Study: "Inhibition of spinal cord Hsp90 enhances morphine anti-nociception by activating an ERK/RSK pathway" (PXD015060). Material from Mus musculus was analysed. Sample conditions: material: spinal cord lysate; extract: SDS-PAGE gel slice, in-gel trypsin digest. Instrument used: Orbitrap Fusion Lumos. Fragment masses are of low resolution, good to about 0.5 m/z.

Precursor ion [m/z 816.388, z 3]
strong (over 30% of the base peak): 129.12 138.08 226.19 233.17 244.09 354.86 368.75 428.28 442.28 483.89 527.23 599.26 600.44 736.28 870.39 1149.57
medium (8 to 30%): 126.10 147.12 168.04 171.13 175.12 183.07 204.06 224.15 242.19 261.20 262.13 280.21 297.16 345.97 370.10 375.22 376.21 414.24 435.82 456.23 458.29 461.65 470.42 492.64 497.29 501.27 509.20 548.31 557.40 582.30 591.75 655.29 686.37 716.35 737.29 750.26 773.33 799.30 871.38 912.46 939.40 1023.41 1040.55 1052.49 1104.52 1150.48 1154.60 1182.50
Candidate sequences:
#1 RGAQADHFTESPLS[+79.9663]PGSQVQVR 0.80
#2 RGAQADHFTES[+79.9663]PLSPGSQVQVR 0.15
Localization is not certain.
Source protein: Alanyl-tRNA editing protein Aarsd1 (Aarsd1, Q3THG9); Species: Mus musculus
Explained peaks, taking the likeliest candidate: 175.12 [y1] | 501.27 [y4] | 716.35 [y6] | 773.33 [y7] | 870.39 [y8] | 435.82 [y8^2] | 1150.48 [y10] | 599.26 [b6] | 736.28 [b7] | 368.75 [b7^2] | 442.28 [b8^2] | 492.64 [b9^2] | 557.40 [b10^2] | 1023.41 [b19^2] | 939.40 [y9-H3PO4] | 1052.49 [y10-H3PO4] | 1149.57 [y11-H3PO4] | 1182.50 [b11-H2O] | 591.75 [b11-H2O^2] | 129.12 [a1] | 456.23 [a5] | 600.44 [b6 M+1] | 737.29 [b7 M+1] | 871.38 [y8 M+1]